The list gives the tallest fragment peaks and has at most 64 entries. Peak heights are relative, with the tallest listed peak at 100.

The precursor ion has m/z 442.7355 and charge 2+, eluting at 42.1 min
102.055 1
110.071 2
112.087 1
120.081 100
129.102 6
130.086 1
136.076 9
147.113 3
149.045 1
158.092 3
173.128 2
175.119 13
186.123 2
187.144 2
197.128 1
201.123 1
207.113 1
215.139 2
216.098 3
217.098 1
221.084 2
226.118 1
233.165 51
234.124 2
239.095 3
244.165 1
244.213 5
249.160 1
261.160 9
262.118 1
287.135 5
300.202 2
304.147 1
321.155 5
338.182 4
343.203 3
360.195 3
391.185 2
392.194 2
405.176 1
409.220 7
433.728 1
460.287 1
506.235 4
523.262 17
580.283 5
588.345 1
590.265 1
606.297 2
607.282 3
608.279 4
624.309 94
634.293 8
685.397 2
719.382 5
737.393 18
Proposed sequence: FLTNAYR [0.99]
Mods: none
Theoretical neutral mass: 883.4552 Da
Mass error: +1.4 ppm
Share of listed intensity explained: 84%
Cleavages seen: 6 of 6
Taxon: Entamoeba histolytica
Matched peaks:
ion	m/z
F immonium	120.081
y(5)	624.309
a(2)	233.165
y(6)	737.393
y(4)	523.262
y(1)	175.119
Y immonium	136.076
b(2)	261.160
y(3)	409.220
internal TNA	287.135
y(2)-NH3	321.155
y(6)-H2O	719.382
y(2)	338.182
y(4)-NH3	506.235
y(5)-NH3	607.282
y(1)-NH3	158.092
internal TN	216.098
y(6)-H2O²⁺	360.195
y(5)-H2O	606.297
y(3)-NH3	392.194
internal LT	215.139
internal LT-CO	187.144
internal LT-H2O	197.128
parent-H2O²⁺	433.728
y(5)-NH3²⁺	304.147
R-NH3 immonium	112.087

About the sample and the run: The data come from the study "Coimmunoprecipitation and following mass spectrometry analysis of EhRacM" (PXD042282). This sample is of Entamoeba histolytica HM-1:IMSS origin. Recorded for this sample: strain: HM-1:IMSS; material: trophozoites; genotype: HA-EhRacM overexpression; treatment: DSP crosslinking; medium: BIS medium; extract: anti-HA co-immunoprecipitation eluate. Enzymatic digestion was performed using trypsin. The data come from Orbitrap Fusion Lumos.